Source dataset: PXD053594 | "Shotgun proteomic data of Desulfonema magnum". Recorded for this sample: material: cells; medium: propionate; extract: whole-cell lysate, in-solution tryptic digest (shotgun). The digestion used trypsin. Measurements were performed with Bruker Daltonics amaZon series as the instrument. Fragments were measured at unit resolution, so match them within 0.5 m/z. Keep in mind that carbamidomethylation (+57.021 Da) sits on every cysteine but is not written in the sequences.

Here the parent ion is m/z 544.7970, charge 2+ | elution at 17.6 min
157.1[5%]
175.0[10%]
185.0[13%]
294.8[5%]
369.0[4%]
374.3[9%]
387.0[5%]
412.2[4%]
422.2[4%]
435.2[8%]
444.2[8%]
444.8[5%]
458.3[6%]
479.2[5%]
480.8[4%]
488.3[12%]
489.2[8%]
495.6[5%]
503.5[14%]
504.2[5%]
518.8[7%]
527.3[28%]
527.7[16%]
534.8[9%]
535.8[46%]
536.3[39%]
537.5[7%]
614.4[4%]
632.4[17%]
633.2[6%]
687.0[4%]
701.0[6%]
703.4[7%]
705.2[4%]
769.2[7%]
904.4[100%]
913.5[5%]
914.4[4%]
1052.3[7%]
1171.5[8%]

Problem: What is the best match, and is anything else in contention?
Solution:
- LANSAEEAKR, confident

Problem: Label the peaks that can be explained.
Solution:
* 175.0 = y1
* 374.3 = y3
* 503.5 = y4
* 632.4 = y5
* 703.4 = y6
* 904.4 = y8
* 488.3 = y9++
* 185.0 = b2
* 614.4 = y5-H2O
* 369.0 = b4-NH3
* 769.2 = b8-NH3
* 535.8 = parent-H2O++
* 633.2 = y5 M+1

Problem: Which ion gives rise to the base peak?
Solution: The peak at m/z 904.4 is y8: the last 8 residues (NSAEEAKR), charge 1+.

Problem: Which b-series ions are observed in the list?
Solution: b2.